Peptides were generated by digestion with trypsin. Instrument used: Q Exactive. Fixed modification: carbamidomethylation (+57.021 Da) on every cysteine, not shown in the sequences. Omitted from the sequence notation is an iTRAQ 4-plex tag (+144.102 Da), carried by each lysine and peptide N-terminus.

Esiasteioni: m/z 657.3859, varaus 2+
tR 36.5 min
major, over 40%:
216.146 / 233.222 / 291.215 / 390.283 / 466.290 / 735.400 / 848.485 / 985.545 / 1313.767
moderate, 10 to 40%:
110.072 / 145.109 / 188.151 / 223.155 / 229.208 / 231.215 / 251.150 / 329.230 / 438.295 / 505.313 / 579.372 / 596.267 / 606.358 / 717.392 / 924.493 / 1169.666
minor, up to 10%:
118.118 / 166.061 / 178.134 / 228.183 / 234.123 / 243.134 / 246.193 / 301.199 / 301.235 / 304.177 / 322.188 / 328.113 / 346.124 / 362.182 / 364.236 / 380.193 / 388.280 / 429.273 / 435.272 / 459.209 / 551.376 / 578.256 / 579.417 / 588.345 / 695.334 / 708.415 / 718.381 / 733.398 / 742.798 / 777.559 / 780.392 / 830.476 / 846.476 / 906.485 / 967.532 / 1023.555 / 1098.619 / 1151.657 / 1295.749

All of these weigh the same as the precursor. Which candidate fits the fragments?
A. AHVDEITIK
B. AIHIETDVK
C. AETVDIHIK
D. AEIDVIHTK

AIHIETDVK, listed as B. The counts of b and y ions that match are 4 for A, 15 for B, 4 for C and 4 for D.

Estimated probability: 99%
Fragment matches:
110.072: Imm-H
145.109: intact tag
188.151: a1
216.146: b1
223.155: int IH-CO
243.134: int IE
251.150: int IH
291.215: y1
301.235: a2
328.113: int ETD-H2O
329.230: b2
346.124: int ETD
362.182: int HIE-H2O
364.236: int IHI
380.193: int HIE
390.283: y2
438.295: a3
459.209: int IETD
466.290: b3
505.313: y3
551.376: a4
579.372: b4
588.345: y4-H2O
606.358: y4
708.415: b5
717.392: y5-H2O
718.381: y5-NH3
735.400: y5
830.476: y6-H2O
848.485: y6
906.485: b7-H2O
924.493: b7
967.532: y7-H2O
985.545: y7
1023.555: b8
1098.619: y8
1313.767: p